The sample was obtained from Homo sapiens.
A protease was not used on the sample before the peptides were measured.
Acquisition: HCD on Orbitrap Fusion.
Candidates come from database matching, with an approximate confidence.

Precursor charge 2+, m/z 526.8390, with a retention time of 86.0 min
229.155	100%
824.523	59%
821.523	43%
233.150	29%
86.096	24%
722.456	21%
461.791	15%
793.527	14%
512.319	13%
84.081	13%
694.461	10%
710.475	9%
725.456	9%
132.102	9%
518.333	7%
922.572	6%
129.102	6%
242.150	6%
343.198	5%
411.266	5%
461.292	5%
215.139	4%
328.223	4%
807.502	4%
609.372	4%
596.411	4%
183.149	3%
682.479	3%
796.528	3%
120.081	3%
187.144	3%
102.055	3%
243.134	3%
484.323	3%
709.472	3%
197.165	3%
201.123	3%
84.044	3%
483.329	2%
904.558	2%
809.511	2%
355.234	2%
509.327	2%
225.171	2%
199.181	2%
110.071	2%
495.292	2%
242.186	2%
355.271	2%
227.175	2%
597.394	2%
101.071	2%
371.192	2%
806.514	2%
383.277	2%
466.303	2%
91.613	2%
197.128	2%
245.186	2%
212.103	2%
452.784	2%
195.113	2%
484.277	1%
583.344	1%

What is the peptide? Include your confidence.
1) LLQKIEVPL (90%)
2) LLKELLNPI (5%)

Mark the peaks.
84.044	immonium E-H2O
84.081	immonium K-NH3
86.096	immonium L/I
101.071	immonium Q
102.055	immonium E
132.102	y1
197.128	int(VP)
199.181	a2
215.139	int(IE-CO)
227.175	b2
229.155	y2
242.150	int(LQ)
242.186	int(KI)
243.134	int(IE)
328.223	y3
355.234	b3
461.292	b8 2+
466.303	b4-NH3
483.329	b4
596.411	b5
725.456	b6
796.528	a7
806.514	b7-H2O
807.502	b7-NH3
824.523	b7
904.558	b8-NH3